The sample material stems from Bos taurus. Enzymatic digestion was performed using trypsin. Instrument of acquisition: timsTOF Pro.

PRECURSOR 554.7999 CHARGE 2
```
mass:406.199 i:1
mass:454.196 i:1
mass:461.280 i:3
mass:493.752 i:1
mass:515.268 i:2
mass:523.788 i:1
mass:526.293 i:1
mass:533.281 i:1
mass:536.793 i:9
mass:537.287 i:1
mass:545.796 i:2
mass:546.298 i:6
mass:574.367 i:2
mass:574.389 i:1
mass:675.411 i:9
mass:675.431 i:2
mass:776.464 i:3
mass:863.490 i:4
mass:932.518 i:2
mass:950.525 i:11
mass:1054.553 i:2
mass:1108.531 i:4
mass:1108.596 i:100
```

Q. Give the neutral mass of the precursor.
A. Neutral mass: 1107.585 Da; formula: (m/z − 1.00728) × 2.

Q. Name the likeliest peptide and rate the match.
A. GTSSTTITGRK
Estimated probability: 0.99

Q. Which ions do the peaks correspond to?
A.
461.28 y4
574.37 y5
675.41 y6
776.46 y7
863.49 y8
950.53 y9
526.29 y10++
932.52 y9-H2O
545.80 precursor-H2O++
546.30 precursor-NH3++
1108.60 precursor

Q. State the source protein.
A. Plasminogen (PLG, P06868), residues 394 to 404.